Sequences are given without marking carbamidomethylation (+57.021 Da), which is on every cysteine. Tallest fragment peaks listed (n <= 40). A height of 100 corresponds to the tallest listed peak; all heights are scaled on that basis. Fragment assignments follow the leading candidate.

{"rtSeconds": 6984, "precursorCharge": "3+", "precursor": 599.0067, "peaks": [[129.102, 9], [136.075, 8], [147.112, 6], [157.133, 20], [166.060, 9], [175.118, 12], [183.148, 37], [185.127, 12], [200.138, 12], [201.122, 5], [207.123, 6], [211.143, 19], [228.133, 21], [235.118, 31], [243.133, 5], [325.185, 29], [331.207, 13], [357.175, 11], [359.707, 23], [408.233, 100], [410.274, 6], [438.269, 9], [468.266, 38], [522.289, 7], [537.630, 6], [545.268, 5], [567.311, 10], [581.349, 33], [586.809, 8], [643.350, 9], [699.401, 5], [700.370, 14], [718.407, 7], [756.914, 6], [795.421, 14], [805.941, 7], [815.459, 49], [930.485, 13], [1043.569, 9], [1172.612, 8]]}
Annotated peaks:
y1 147.11
y7 699.40
y16++ 805.94
y16+++ 537.63
b2 185.13
y1-H2O 129.10
a2 157.13
Match: LAAMLPETVVAPSAPSLK
Match confidence: toss-up, 60%
Next best: anything else (toss-up, 40%)
Observed mass: 1793.998 Da

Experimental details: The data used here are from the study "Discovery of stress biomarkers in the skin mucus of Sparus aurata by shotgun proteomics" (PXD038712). Source organism: Sparus aurata. Conditions of this sample: material: skin mucus; treatment: hypoxia. The enzyme used for digestion was trypsin. Instrument = Q Exactive.